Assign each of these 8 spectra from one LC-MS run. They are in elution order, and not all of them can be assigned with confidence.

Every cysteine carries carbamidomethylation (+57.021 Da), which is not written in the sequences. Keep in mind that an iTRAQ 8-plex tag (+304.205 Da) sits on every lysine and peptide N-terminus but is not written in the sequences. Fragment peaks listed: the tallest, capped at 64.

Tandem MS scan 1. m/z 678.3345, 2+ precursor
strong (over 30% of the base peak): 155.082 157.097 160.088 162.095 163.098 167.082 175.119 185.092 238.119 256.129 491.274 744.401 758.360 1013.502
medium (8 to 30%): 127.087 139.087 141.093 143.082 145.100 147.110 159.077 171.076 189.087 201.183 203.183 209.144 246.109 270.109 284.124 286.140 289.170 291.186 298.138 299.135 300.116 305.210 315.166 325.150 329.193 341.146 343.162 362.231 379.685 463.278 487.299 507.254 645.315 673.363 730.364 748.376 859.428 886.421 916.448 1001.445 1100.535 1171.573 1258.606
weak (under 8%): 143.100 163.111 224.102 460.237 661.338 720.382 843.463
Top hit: none found

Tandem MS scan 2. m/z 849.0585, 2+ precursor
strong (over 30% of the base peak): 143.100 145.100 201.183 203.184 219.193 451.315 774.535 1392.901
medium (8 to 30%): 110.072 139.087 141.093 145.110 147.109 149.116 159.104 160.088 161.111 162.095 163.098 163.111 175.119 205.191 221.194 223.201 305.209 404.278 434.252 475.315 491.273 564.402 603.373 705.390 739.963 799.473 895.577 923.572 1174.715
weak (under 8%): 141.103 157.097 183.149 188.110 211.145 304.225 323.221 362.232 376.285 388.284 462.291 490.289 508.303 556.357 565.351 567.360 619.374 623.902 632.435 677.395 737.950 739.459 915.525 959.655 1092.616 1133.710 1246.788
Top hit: no reliable match

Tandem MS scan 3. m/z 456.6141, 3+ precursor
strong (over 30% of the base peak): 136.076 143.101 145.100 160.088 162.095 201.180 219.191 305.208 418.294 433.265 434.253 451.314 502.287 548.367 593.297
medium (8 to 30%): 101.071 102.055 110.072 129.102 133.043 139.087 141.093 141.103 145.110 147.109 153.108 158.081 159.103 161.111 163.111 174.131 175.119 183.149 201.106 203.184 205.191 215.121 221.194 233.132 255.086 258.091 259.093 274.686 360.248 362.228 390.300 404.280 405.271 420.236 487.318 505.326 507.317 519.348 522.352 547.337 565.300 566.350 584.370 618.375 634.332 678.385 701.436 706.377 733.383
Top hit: unassigned

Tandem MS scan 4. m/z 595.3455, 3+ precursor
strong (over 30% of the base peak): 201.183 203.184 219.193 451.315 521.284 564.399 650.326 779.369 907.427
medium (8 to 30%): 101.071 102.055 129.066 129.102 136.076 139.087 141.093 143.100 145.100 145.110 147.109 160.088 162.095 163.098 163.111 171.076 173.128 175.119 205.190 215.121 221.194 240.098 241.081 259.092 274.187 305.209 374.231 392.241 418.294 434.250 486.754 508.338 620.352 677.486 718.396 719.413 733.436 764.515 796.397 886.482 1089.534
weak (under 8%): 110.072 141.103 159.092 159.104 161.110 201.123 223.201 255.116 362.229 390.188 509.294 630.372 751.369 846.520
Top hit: SEVLLVSEDGK
Assignment confidence: high, 85%
Runners-up: something else - very low, 15%
Elemental formula: C64[13C]14H134N18[15N]2O26
Intensity explained: 23%
Order taken from the database: V6-D9
Peak assignments:
y1 451.315
b2 521.284
intact tag 305.209
immonium E 102.055
b3 620.352
b4 733.436
b1 392.241
y2 508.338
b5 846.520

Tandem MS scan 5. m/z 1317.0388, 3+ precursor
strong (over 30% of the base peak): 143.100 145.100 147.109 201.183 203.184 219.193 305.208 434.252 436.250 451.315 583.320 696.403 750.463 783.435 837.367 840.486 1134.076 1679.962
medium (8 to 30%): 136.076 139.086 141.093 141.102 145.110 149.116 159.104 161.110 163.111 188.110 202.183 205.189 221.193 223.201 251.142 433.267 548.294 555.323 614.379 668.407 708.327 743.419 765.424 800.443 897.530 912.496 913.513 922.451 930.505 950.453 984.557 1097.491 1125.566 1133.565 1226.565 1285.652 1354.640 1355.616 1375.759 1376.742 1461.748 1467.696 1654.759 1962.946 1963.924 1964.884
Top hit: not identified

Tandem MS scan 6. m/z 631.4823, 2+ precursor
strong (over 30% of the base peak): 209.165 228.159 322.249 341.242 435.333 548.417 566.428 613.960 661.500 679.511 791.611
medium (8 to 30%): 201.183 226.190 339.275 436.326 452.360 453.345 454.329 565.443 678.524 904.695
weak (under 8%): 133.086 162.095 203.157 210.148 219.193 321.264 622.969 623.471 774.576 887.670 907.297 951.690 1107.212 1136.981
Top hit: no reliable match

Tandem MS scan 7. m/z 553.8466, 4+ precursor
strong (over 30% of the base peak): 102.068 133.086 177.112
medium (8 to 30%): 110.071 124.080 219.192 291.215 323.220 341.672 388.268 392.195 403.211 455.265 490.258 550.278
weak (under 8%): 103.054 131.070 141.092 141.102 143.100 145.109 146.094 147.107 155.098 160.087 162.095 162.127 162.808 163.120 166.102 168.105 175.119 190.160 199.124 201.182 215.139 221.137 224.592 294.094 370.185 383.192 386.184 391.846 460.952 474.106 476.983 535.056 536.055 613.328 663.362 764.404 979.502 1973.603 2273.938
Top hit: no peptide assigned

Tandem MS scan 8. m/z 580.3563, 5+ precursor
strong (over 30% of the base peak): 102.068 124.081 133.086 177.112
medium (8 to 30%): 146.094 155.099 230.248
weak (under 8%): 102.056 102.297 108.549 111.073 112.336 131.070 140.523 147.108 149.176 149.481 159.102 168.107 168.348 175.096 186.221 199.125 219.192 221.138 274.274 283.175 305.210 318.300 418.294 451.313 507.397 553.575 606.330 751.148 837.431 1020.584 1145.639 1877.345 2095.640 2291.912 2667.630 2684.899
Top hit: unidentified

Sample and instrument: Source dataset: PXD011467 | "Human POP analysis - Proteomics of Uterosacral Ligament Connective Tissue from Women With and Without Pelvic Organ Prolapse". The sample was taken from Homo sapiens. Experimental condition: material: uterosacral ligament connective tissue. Digest: trypsin. Spectrometer: Q Exactive.